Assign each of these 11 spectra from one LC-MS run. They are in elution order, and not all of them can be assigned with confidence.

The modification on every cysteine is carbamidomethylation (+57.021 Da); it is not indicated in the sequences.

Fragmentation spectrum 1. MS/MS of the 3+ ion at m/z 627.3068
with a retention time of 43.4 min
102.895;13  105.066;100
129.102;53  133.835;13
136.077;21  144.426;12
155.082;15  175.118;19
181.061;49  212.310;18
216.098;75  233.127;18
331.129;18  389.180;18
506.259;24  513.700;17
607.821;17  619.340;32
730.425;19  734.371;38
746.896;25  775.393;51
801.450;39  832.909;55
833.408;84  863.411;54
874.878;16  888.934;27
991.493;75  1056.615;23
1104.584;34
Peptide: SQDGPYQIKEDIT(fo)TTR
Chance of being right: 0.30
Not ruled out: SQDGPYQIKEDITT(fo)TR (confidence 0.30); SQDGPYQIKEDITTT(fo)R (confidence 0.30)
Marked peaks for the leading candidate: 833.41 (y14++ 13C) | 216.10 (b2) | 991.49 (y8) | 832.91 (y14++) | 863.41 (y7) | 775.39 (y13++) | 734.37 (y6) | 1104.58 (y9) | 619.34 (y5) | 746.90 (y12++) | 506.26 (y4) | 136.08 (immonium Y) | 175.12 (y1) | 389.18 (internal-PYQ) | 331.13 (b3) | 607.82 (y10-H2O++) | 155.08 (internal-GP)

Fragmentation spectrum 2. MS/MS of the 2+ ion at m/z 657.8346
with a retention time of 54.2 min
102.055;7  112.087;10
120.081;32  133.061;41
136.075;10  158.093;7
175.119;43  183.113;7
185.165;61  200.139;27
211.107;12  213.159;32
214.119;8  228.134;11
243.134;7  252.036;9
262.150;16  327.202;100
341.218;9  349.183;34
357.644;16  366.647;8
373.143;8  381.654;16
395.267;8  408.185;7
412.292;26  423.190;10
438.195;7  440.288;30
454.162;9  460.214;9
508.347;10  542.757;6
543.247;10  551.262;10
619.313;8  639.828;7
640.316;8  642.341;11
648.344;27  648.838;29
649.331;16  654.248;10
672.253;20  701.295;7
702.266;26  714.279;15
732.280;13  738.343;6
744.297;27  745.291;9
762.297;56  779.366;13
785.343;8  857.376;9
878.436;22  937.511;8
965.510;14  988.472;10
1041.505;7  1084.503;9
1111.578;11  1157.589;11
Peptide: LVNILPYESSR with an aluminium ion in place of three protons (+23.958 Da) (unlocalised)
Chance of being right: 0.90
Marked peaks: 327.20 (b3) | 185.17 (a2) | 762.30 (y6) | 175.12 (y1) | 349.18 (y3) | 213.16 (b2) | 440.29 (b4) | 744.30 (y6-H2O) | 200.14 (internal-NI-CO) | 412.29 (a4) | 381.65 (y6++) | 262.15 (y2) | 228.13 (internal-NI) | 136.08 (immonium Y) | 988.47 (y8) | 112.09 (immonium R-NH3) | 543.25 (y9-NH3++) | 341.22 (internal-NIL) | 1084.50 (y9-H2O) | 857.38 (y7-H2O) | 373.14 (y6-NH3++) | 214.12 (internal-VN) | 438.20 (y7++) | 158.09 (y1-NH3) | 542.76 (y9-H2O++)

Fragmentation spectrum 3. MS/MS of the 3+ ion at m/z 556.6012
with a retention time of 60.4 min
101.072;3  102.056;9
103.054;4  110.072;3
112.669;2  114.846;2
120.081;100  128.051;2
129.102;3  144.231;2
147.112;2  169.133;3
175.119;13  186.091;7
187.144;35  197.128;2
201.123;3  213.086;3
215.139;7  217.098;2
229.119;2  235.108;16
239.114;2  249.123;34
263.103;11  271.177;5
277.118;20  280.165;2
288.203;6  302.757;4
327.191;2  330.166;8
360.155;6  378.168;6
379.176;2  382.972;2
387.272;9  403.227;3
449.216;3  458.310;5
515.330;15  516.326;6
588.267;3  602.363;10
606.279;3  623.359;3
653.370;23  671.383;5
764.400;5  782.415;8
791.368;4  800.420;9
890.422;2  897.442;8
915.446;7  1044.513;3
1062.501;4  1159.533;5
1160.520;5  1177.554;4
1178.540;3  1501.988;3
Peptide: FETIDFDES(-h2o)SGAVLR
Chance of being right: 0.85
Modified residues: dehydration on S9
Marked peaks: 120.08 (immonium F) | 187.14 (internal-TI-CO) | 249.12 (a2) | 653.37 (y7-H2O) | 277.12 (b2) | 235.11 (internal-DF-CO) | 515.33 (y5) | 175.12 (y1) | 263.10 (internal-DF) | 602.36 (y6) | 387.27 (y3) | 102.06 (immonium E) | 800.42 (y8) | 782.42 (y8-H2O) | 897.44 (y9-H2O) | 330.17 (internal-TID) | 215.14 (internal-TI) | 915.45 (y9) | 360.16 (b3-H2O) | 288.20 (y2) | 378.17 (b3) | 458.31 (y4) | 271.18 (y2-NH3) | 1159.53 (y11-H2O) | 1160.52 (y11-NH3) | 671.38 (y7) | 1177.55 (y11) | 606.28 (b5) | 201.12 (internal-ID-CO) | 1044.51 (y10-H2O) | 588.27 (b5-H2O) | 327.19 (y7-H2O++) | 229.12 (internal-ID) | 197.13 (internal-TI-H2O)

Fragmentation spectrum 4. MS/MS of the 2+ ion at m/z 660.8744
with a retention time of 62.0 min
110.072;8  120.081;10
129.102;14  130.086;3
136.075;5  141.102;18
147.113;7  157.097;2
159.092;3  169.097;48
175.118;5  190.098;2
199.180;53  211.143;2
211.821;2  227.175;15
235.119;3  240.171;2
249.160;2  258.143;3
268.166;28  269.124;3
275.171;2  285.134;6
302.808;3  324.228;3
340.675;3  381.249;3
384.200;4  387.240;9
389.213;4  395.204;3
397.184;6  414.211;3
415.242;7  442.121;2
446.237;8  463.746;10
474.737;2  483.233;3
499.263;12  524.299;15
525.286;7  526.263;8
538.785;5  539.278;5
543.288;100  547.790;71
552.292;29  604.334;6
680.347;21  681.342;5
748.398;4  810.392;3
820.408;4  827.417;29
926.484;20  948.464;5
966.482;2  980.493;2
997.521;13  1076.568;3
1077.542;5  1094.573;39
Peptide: ILPAVFHPGNQK
Chance of being right: 0.99
Modified residues: none
Marked peaks: 543.29 (y5) | 547.79 (y10++) | 199.18 (a2) | 169.10 (internal-PA) | 1094.57 (y10) | 552.29 (internal-PAVFH) | 827.42 (y7) | 268.17 (internal-PAV) | 680.35 (y6) | 926.48 (y8) | 141.10 (internal-PA-CO) | 227.18 (b2) | 129.10 (y1-H2O) | 997.52 (y9) | 499.26 (y9++) | 120.08 (immonium F) | 463.75 (y8++) | 110.07 (immonium H) | 526.26 (y5-NH3) | 446.24 (y4) | 147.11 (y1) | 604.33 (y11++) | 397.18 (internal-PGNQ) | 285.13 (internal-FH) | 1077.54 (y10-NH3) | 539.28 (y10-NH3++) | 384.20 (internal-VFH) | 389.21 (y3) | 340.68 (y6++) | 258.14 (y2-NH3) | 810.39 (y7-NH3) | 235.12 (internal-HP) | 269.12 (internal-PGN) | 414.21 (y7++) | 324.23 (b3) | 381.25 (internal-LPAV) | 130.09 (y1-NH3) | 275.17 (y2) | 980.49 (y9-NH3) | 211.14 (internal-LP)

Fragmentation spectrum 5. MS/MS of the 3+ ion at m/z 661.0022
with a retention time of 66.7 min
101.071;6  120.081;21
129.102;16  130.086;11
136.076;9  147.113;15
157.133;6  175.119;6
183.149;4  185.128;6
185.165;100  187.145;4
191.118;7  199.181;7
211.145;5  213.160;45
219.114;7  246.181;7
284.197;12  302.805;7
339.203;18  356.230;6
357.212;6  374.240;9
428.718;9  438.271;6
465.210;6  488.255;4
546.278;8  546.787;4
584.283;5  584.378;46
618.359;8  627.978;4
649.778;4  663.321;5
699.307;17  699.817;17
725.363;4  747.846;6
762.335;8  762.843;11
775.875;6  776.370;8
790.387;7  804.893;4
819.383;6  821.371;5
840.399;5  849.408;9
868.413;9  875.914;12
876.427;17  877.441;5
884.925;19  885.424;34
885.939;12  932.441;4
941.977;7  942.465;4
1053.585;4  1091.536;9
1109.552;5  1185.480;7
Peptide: VLAFTSVGDGPLSDPIQVK + a calcium ion in place of two protons (+37.947 Da) (site open)
Chance of being right: 0.90
Marked peaks: 185.17 (a2) | 584.38 (y5) | 213.16 (b2) | 885.42 (y17++ 13C) | 120.08 (immonium F) | 884.93 (y17++) | 339.20 (internal-PIQ) | 129.10 (y1-H2O) | 147.11 (y1) | 875.91 (y17-H2O++) | 284.20 (b3) | 130.09 (y1-NH3) | 1091.54 (y10) | 849.41 (y16++) | 374.24 (y3) | 776.37 (y15++ 13C) | 546.28 (y10++) | 219.11 (internal-AF) | 246.18 (y2) | 191.12 (internal-AF-CO) | 438.27 (internal-PIQV) | 357.21 (y3-NH3) | 157.13 (internal-LA-CO) | 185.13 (internal-LA) | 356.23 (y3-H2O) | 775.88 (y15++) | 101.07 (immonium Q) | 840.40 (y16-H2O++) | 211.15 (internal-PL) | 183.15 (internal-PL-CO) | 627.98 (y18+++)

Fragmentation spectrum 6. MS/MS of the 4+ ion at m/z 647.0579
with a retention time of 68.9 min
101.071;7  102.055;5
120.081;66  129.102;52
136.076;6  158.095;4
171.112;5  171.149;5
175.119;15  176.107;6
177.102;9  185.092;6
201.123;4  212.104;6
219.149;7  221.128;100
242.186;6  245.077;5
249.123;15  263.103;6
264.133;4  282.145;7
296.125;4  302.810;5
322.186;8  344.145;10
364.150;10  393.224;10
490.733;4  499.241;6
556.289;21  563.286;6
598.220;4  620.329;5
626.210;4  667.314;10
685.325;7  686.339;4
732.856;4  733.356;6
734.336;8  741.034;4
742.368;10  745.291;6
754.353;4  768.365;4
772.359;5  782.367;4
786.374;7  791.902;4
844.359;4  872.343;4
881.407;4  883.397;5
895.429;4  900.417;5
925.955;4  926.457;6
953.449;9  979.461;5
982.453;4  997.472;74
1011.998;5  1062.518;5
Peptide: TFDPTTAFVVEDLKPNTEYAFR + an aluminium ion in place of three protons (+23.958 Da) (site open)
Chance of being right: 0.90
Marked peaks: 221.13 (a2) | 997.47 (y8) | 120.08 (immonium F) | 556.29 (y4) | 249.12 (b2) | 175.12 (y1) | 667.31 (y5-H2O) | 393.22 (y3) | 364.15 (b3) | 953.45 (y16-NH3++) | 734.34 (b7) | 322.19 (y2) | 786.37 (y6) | 685.33 (y5) | 242.19 (internal-LK) | 563.29 (y9++) | 926.46 (y15++) | 263.10 (internal-FD) | 499.24 (y8++) | 212.10 (internal-PN) | 136.08 (immonium Y) | 979.46 (y8-H2O) | 883.40 (y7-NH3) | 900.42 (y7) | 102.06 (immonium E) | 158.10 (y1-NH3) | 490.73 (y8-NH3++) | 881.41 (b8) | 768.37 (y6-H2O)

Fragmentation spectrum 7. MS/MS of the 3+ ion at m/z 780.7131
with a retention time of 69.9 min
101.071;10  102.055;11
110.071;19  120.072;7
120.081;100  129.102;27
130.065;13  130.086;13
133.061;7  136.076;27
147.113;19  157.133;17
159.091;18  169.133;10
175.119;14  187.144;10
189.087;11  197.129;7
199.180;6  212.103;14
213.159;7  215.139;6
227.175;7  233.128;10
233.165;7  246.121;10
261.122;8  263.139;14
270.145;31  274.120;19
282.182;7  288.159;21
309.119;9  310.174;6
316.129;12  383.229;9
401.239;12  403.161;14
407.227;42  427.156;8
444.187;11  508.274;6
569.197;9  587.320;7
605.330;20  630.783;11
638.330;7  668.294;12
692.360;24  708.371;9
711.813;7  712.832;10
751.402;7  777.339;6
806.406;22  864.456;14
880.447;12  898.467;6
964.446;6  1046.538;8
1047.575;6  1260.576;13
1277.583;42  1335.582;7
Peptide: TSVLLSWEFPD(-h2o)NYNSPTPYK
Chance of being right: 0.80
Marked peaks: 120.08 (immonium F) | 1277.58 (y11) | 407.23 (y3) | 270.15 (b3-H2O) | 129.10 (y1-H2O) | 136.08 (immonium Y) | 692.36 (y6) | 806.41 (y7) | 288.16 (b3) | 605.33 (y5) | 274.12 (internal-SW) | 147.11 (y1) | 159.09 (immonium W) | 403.16 (internal-SWE) | 130.09 (y1-NH3) | 316.13 (internal-WE) | 401.24 (b4) | 102.06 (immonium E) | 630.78 (y11-NH3++) | 189.09 (b2) | 712.83 (y12++) | 233.13 (internal-PY-CO) | 246.12 (internal-SW-CO) | 383.23 (b4-H2O) | 309.12 (internal-PD(-h2o)N) | 261.12 (internal-PY) | 213.16 (internal-VL) | 587.32 (y5-H2O) | 227.18 (internal-LL) | 310.17 (y2) | 508.27 (y4) | 199.18 (internal-LL-CO) | 777.34 (y13++) | 898.47 (b8-H2O)

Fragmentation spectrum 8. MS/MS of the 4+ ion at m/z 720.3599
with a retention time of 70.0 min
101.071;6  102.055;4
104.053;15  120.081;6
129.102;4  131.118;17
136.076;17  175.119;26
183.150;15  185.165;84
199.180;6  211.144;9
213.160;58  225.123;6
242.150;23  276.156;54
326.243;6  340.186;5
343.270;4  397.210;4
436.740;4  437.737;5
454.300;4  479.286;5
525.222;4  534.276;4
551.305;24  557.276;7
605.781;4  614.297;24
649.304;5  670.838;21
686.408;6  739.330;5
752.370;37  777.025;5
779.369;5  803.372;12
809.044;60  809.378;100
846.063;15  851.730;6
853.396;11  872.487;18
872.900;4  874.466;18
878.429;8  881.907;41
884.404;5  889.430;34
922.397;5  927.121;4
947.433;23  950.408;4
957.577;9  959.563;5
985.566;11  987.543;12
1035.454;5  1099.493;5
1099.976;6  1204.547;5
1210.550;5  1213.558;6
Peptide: VILQPLEGIMGSDYINANYVDGYRR, carrying a sodium ion in place of a proton (+21.982 Da) at an undetermined site
Chance of being right: 0.90
Marked peaks: 809.38 (y21+++ 13C) | 185.17 (a2) | 809.04 (y21+++) | 213.16 (b2) | 276.16 (y4++) | 881.91 (y15++) | 752.37 (y12++) | 889.43 (y23+++) | 175.12 (y1) | 614.30 (y10++) | 551.31 (y4) | 242.15 (internal-LQ) | 947.43 (y16++) | 670.84 (y11++) | 872.49 (b8) | 136.08 (immonium Y) | 183.15 (internal-PL-CO) | 104.05 (immonium M) | 985.57 (b9) | 853.40 (y14++) | 957.58 (a9) | 211.14 (internal-PL) | 557.28 (y9++) | 326.24 (b3) | 851.73 (y22+++) | 101.07 (immonium Q) | 649.30 (y5-NH3) | 1204.55 (y21-NH3++) | 1210.55 (y10-NH3) | 534.28 (y4-NH3) | 605.78 (y10-NH3++) | 927.12 (y24+++) | 454.30 (b4) | 872.90 (y15-H2O++)

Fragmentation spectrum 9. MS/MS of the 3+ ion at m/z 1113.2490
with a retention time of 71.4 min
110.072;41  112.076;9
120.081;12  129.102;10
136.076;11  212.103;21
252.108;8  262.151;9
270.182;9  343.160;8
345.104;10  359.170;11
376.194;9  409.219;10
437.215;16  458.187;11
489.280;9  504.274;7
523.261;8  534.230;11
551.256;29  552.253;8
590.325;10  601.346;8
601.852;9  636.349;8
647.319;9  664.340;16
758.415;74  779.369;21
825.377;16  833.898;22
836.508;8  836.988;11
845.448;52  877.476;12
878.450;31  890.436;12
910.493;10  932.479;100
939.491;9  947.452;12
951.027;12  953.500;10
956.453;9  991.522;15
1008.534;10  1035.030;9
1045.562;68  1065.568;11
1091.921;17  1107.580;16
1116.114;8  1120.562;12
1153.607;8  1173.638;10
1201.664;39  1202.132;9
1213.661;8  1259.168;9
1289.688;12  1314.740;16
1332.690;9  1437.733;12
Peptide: IITHPNFNGNTLDNDIMLIK(fo)LSSPATLNSR
Chance of being right: 0.40
Marked peaks: 932.48 (y9) | 758.42 (y7) | 1045.56 (y10) | 845.45 (y8) | 110.07 (immonium H) | 1201.66 (y11) | 833.90 (b15++) | 212.10 (internal-PN) | 825.38 (b15-NH3++) | 1314.74 (y12) | 1107.58 (prec-NH3+++) | 947.45 (b17-NH3++) | 890.44 (b16++) | 120.08 (immonium F) | 458.19 (internal-LDND) | 359.17 (y3-NH3) | 1008.53 (y18++) | 590.33 (y5) | 345.10 (internal-DND) | 262.15 (y2) | 376.19 (y3) | 270.18 (internal-IK(fo)) | 489.28 (y4) | 343.16 (internal-LDN)

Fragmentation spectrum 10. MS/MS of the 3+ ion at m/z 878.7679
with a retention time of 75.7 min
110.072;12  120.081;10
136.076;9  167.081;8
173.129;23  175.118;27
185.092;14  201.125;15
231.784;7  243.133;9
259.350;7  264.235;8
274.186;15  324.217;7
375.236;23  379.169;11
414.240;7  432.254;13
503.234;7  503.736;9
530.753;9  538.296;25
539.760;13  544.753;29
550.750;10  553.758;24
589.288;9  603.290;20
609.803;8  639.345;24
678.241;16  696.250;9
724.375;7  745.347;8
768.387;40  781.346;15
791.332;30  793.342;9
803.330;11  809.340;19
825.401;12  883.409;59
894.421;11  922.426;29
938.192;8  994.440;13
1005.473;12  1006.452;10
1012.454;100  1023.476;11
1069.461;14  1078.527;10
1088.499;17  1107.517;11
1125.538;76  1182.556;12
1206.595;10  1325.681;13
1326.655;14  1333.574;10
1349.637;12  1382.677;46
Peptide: no reliable match

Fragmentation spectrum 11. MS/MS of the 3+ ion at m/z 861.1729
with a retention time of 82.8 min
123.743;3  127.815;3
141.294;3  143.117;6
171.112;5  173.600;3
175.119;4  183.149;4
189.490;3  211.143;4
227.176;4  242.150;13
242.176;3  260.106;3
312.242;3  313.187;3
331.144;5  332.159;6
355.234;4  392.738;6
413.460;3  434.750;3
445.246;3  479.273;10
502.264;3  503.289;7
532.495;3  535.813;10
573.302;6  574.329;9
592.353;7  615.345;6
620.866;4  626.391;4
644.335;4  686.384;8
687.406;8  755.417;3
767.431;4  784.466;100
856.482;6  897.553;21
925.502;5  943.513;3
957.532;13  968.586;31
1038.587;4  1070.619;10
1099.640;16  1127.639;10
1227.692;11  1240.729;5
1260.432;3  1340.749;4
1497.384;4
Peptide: VAPYALQLSLAILQMALPLASLAGR isolated at M+1
Chance of being right: 0.99
Modified residues: none
Protein's organism: Rattus norvegicus
Marked peaks: 784.47 (y8) | 968.59 (y10) | 897.55 (y9) | 1099.64 (y11) | 242.15 (internal-LQ) | 1227.69 (y12) | 1127.64 (b11) | 574.33 (y6) | 687.41 (y7) | 686.38 (internal-PYALQL) | 503.29 (y5) | 392.74 (y8++) | 332.16 (internal-APY) | 615.35 (b6) | 143.12 (a2) | 856.48 (b8) | 573.30 (internal-PYALQ) | 1240.73 (b12) | 171.11 (b2) | 925.50 (b9-H2O) | 331.14 (internal-QMA) | 211.14 (internal-LP) | 175.12 (y1) | 355.23 (internal-LQL) | 1038.59 (b10-H2O) | 767.43 (y8-NH3) | 183.15 (internal-LP-CO) | 1340.75 (y13) | 227.18 (internal-IL) | 502.26 (b5) | 445.25 (internal-PYAL) | 313.19 (internal-ALQ) | 260.11 (internal-QM) | 943.51 (b9)

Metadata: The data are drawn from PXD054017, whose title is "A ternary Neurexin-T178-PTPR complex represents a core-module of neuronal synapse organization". Species listed for the study: Mus musculus and Rattus norvegicus. The sample: genotype: T178B knockdown (shRNA); treatment: affinity purification with anti-PTPRS; method: Q Exactive HF-X, HCD top25. The digesting enzyme was trypsin.